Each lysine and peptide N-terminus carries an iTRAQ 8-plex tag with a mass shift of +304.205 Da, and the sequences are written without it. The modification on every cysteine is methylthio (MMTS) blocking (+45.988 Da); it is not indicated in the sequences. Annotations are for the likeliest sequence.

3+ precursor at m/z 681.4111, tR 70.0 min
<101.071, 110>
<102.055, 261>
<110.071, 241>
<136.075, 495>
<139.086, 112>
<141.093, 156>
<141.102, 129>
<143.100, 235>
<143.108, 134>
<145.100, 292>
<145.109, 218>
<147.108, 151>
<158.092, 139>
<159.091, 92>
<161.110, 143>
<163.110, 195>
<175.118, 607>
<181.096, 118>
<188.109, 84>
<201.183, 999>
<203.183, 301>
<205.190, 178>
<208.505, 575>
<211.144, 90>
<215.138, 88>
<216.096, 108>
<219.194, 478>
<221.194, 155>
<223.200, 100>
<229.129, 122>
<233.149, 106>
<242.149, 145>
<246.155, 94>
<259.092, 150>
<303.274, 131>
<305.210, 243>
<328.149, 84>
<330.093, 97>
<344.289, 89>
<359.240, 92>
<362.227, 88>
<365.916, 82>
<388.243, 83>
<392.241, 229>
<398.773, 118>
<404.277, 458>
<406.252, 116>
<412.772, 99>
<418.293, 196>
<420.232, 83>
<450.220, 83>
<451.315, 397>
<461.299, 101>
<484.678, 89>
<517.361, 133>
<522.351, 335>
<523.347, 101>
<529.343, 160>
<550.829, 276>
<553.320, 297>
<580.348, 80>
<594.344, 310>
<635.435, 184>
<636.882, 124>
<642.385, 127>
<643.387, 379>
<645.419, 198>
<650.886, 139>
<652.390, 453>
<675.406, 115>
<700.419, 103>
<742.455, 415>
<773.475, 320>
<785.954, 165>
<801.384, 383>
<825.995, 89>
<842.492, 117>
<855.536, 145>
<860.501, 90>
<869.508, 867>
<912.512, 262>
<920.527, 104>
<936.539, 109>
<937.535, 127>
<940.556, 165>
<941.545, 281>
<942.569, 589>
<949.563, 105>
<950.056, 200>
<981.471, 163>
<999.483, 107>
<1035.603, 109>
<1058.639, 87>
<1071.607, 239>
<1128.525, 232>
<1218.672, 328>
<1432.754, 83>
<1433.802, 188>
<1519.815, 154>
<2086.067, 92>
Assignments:
ion	m/z
y1+	175.118
y2+	246.155
y3+	359.240
y5+	529.343
y6+	643.387
y7+	742.455
y8+	855.536
y9+	942.569
y10+	1071.607
y11+	1218.672
y12++	825.995
b1+	392.241
b2++	412.772
b4++	550.829
b5++	594.344
b6++	650.886
b7++	700.419
b9++	785.954
b10++	842.492
y1-NH3+	158.092
y2-NH3+	229.129
p-H2O+++	675.406
immonium E	102.055
intact tag	305.210
Potential peptides: {"SKFESLVNGLIAR": "99%"}
Modified residues: only the fixed ones; Theoretical neutral mass: 2041.2145 Da; Share of listed intensity explained: 27%; Backbone bonds with an ion: 12 of 12; Observed mass: 2041.211 Da; Order taken from the database: none
Further peaks fit a co-eluting peptide: VLQQYVENELAK, charge 3, m/z 681.39; its peaks: y1+ 451.315, b2+ 517.361, y2+ 522.351, y3+ 635.435, b3+ 645.419, b4+ 773.475, b5+ 936.539, b6+ 1035.603

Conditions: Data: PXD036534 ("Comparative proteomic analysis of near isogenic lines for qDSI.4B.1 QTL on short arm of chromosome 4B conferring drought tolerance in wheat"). Organism(s): Triticum aestivum. Digestion of the proteins employed trypsin. The instrument in this experiment was Q Exactive HF.